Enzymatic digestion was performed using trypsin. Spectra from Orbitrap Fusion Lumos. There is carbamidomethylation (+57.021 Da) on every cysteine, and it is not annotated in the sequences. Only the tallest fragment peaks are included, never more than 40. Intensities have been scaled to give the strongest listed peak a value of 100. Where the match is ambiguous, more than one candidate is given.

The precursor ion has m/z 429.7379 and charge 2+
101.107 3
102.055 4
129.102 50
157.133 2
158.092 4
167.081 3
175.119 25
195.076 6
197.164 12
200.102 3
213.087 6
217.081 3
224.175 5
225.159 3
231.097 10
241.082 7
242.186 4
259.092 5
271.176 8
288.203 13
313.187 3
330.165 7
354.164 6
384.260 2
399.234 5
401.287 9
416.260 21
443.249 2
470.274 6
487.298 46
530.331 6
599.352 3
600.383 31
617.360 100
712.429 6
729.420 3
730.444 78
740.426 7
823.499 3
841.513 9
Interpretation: EEIAQLR - leaning or EELAQIR - doubtful or EELAQLR - doubtful
The I/L forms fit the peaks equally well.
Peak assignments under the best match:
| m/z | ion |
|---|---|
| 487.298 | y4+ |
| 600.383 | y5+ |
| 175.119 | y1+ |
| 416.260 | y3+ |
| 288.203 | y2+ |
| 231.097 | a2+ |
| 271.176 | y2-NH3+ |
| 241.082 | b2-H2O+ |
| 470.274 | y4-NH3+ |
| 354.164 | b3-H2O+ |
| 399.234 | y3-NH3+ |
| 259.092 | b2+ |
| 158.092 | y1-NH3+ |
| 102.055 | a1+ |
| 729.420 | y6+ |
| 313.187 | internal-IAQ |